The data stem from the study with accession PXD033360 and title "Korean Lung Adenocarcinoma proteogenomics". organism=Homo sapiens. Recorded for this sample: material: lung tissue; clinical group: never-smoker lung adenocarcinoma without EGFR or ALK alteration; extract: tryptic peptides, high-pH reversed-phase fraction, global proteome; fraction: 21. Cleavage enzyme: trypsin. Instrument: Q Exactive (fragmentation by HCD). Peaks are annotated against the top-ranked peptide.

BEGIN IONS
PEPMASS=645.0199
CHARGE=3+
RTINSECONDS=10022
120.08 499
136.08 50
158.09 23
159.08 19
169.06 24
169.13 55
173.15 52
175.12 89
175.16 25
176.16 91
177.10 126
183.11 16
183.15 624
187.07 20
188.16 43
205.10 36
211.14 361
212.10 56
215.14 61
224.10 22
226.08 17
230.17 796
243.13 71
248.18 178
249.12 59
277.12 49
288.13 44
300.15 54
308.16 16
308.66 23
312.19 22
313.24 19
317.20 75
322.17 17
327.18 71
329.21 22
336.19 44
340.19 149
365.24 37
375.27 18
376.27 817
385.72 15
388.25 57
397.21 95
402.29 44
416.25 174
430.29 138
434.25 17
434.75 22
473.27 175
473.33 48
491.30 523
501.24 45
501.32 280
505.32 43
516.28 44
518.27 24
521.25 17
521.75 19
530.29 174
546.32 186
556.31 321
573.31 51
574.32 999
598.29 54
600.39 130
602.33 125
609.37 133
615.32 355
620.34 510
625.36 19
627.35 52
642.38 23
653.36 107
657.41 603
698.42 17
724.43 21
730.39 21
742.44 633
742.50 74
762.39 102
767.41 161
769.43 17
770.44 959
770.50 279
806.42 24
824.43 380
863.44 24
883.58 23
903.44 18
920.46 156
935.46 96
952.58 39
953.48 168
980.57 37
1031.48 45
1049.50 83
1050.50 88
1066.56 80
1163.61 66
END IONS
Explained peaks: 376.27 y1+ +K[+229.1629], 491.30 y2+ +D, 620.34 y3+ +E, 767.41 y4+ +F, 824.43 y5+ +G, 953.48 y6+ +E, 1066.56 y7+ +L, 1163.61 y8+ +P, 416.25 b1+ +[+229.1629]-W, 473.27 b2+ +G, 574.32 b3+ +T, 770.44 b5+ +PV, 980.57 b7+ +PL, 602.33 y3-H2O+, 806.42 y5-H2O+, 935.46 y6-H2O+, 556.31 b3-H2O+, 653.36 b4-H2O+, 388.25 a1+, 546.32 a3+, 742.44 a5+, 952.58 a7+, 159.08 internal GT, 169.06 internal EG-H2O, 177.10 internal GF-CO, 183.15 internal PL-CO, 187.07 internal EG, 205.10 internal GF, 211.14 internal PL, 215.14 internal LE-CO, 243.13 internal LE, 249.12 internal FE-CO, 277.12 internal FE, 300.15 internal LEG, 322.17 internal PLE-H2O, 340.19 internal PLE, 397.21 internal PLEG, 120.08 immonium F, 230.17 intact tag
Peptide candidates:
#1 [+229.1629]-WGTPVPLEGFEDK[+229.1629] | 0.99
Modifications: a TMT 6/10/11-plex tag on the N-terminus and a TMT 6/10/11-plex tag on K13; Share of listed intensity explained: 69%; Taxon: Homo sapiens